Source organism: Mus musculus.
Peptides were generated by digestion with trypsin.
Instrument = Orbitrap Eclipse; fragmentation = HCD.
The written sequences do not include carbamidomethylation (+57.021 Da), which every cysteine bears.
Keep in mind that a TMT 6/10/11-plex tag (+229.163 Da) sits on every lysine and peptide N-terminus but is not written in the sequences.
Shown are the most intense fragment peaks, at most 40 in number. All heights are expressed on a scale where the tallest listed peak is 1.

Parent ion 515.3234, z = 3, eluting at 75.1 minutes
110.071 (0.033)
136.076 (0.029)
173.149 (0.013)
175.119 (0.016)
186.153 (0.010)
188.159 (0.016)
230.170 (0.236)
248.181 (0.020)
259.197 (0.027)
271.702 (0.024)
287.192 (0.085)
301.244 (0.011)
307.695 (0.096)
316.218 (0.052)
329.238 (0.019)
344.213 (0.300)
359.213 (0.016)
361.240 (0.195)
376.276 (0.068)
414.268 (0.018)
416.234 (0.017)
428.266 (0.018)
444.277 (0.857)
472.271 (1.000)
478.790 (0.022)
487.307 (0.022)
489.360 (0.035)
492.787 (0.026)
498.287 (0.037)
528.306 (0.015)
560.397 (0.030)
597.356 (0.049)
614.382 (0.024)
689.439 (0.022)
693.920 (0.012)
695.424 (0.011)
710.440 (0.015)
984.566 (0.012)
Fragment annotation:
| m/z | ion |
|---|---|
| 230.170 | intact tag |
| 307.695 | b3 2+ |
| 376.276 | y1 |
| 428.266 | b5 2+ |
| 489.360 | y2 |
| 492.787 | b6 2+ |
| 528.306 | b7 2+ |
| 560.397 | y3 |
| 597.356 | b3-NH3 |
| 614.382 | b3 |
| 689.439 | y4 |
| 710.440 | b4-NH3 |
| 984.566 | b6 |
Candidates:
- RLDIQEALK (strong)
Explained intensity: 18% | Bonds covered: 5 of 8 | Species: Mus musculus | Neutral mass: 1542.948 Da | Stretches of unproven order: R1-D3, I4-Q5